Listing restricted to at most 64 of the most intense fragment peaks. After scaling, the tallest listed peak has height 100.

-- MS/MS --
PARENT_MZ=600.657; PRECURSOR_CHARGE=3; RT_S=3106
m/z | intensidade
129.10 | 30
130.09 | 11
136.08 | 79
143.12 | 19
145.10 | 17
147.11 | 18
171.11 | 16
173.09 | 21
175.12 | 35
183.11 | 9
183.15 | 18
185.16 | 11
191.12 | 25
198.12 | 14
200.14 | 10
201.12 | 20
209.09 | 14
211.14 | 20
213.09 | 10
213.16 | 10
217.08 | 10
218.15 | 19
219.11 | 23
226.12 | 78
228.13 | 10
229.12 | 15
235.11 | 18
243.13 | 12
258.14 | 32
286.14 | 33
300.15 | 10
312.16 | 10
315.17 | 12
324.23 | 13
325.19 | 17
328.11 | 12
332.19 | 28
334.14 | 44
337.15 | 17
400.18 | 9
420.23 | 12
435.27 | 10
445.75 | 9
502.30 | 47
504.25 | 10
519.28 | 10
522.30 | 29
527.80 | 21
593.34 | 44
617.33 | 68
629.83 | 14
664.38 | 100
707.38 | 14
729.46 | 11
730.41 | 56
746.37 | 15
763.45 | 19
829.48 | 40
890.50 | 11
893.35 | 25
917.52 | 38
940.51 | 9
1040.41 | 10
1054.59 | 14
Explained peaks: 147.11 is y1 +K, 218.15 is y2 +A, 332.19 is y3 +N, 502.30 is y5 +GL, 730.41 is y7 +LD, 829.48 is y8 +V, 1054.59 is y10 +PQ, 527.80 is y10²⁺, 219.11 is b2 +FA, 334.14 is b3 +D, 504.25 is b5 +LG, 617.33 is b6 +L, 746.37 is b7 +E, 129.10 is y1-H2O, 130.09 is y1-NH3, 200.14 is y2-H2O, 201.12 is y2-NH3, 315.17 is y3-NH3, 940.51 is y9-NH3, 519.28 is y10-NH3²⁺, 191.12 is a2, 286.14 is int. DLG, 300.15 is int. ADL, 325.19 is int. PQV, 400.18 is int. DGLN
Putative peptide: FADLGLEPQVLDGLNAK 99%
Molecular formula: C81H130N20O26; Theoretical neutral mass: 1798.9465 Da; Cleavages seen: 11 of 16; Protein match: ATP-dependent RNA helicase RhlB (rhlB, B6EPA4); Protein positions: 11-27; Species: Aliivibrio salmonicida; Order taken from the database: F1-A2, L4-G5, P8-Q9, L11-D12, G13-L14
Apparently also in the isolation window: FGC[Carbamidomethyl]EQGVDFVAASFIR (3+, m/z 601.62): 175.12 is y1, 435.27 is y3, 522.30 is y4, 593.34 is y5, 664.38 is y6, 763.45 is y7, 893.35 is b8, 1040.41 is b9

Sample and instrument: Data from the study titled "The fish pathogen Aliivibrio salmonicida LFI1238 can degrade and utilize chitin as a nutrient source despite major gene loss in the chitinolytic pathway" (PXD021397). The specimen is from Aliivibrio salmonicida LFI1238. Sample conditions: strain: LFI1238; medium: minimal medium with 1% beta-chitin as sole carbon source; time: mid-exponential phase. The protease used was trypsin. Note that the data were acquired on Q Exactive with HCD fragmentation.